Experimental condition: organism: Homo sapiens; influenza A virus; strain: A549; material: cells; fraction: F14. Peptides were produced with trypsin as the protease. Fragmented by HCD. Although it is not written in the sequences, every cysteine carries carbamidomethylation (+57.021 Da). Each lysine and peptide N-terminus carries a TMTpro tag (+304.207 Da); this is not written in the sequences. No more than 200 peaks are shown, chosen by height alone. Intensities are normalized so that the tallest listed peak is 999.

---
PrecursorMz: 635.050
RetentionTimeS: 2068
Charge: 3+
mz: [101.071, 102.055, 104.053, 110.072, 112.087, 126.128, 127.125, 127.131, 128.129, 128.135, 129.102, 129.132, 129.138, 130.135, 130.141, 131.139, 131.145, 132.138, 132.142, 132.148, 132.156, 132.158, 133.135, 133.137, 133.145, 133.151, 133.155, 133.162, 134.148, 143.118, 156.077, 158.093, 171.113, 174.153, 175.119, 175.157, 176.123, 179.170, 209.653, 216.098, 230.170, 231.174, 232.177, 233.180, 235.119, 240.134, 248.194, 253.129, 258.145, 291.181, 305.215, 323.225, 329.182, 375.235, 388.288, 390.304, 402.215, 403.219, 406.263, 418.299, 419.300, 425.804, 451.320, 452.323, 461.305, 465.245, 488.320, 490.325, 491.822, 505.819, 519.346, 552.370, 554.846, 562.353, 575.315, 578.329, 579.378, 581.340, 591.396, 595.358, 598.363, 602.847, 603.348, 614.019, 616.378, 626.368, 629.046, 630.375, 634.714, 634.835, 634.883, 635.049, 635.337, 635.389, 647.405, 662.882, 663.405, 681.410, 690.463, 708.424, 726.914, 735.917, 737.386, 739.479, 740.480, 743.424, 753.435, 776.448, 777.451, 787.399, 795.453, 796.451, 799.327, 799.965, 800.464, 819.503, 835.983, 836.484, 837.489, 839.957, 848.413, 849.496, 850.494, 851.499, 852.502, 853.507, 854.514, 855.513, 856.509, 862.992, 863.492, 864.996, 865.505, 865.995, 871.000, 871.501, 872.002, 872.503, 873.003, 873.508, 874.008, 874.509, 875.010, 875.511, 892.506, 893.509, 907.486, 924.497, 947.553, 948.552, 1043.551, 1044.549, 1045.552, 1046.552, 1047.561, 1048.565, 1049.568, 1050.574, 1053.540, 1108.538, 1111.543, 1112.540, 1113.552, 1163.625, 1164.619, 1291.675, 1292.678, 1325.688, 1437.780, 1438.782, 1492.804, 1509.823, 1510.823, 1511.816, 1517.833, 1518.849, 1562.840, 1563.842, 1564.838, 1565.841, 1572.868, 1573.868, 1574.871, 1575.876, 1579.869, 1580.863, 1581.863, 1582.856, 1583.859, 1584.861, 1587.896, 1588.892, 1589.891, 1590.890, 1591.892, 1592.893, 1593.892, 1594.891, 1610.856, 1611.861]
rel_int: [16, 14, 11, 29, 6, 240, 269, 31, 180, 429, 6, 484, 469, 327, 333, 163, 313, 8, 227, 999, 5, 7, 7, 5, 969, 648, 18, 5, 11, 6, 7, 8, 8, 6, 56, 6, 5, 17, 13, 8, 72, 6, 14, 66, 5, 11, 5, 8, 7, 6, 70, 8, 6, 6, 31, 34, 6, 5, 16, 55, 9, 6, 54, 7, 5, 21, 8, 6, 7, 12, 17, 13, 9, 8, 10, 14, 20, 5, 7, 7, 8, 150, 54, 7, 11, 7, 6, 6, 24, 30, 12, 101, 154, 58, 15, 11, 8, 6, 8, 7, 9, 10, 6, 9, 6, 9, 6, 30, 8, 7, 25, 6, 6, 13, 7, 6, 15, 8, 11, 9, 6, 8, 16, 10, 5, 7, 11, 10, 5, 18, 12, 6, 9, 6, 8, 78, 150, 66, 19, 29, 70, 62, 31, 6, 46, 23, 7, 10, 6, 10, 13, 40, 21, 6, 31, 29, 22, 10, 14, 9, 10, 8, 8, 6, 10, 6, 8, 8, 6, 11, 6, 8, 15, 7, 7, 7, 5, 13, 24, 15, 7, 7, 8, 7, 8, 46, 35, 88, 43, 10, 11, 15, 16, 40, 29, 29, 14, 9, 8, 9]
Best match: LKEESEQK
Estimated probability: 90%
Also possible: none
Mods: only the fixed ones
Theoretical neutral mass: 1902.1244 Da
Share of listed intensity explained: 70%
Cleavages seen: 7 of 7
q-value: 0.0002
Species: Homo sapiens
Precursor neutral mass: 1902.128 Da
Assigned peaks:
451.320 y1
579.378 y2
708.424 y3
795.453 y4
924.497 y5
1053.540 y6
743.424 y7^2
418.299 b1
425.804 b2^2
490.325 b3^2
554.846 b4^2
598.363 b5^2
662.882 b6^2
726.914 b7^2
562.353 y2-17
390.304 a1
629.046 parent-18^3
635.049 parent^3
101.071 Q immonium
102.055 E immonium
305.215 tag ion
126.128 reporter
127.125 reporter
127.131 reporter
128.129 reporter
128.135 reporter
129.132 reporter
129.138 reporter
130.135 reporter
130.141 reporter
131.139 reporter
131.145 reporter
132.138 reporter
132.142 reporter
132.148 reporter
133.137 reporter
133.145 reporter
133.151 reporter
133.155 reporter
134.148 reporter
419.300 b1 iso1
452.323 y1 iso1
796.451 y4 iso1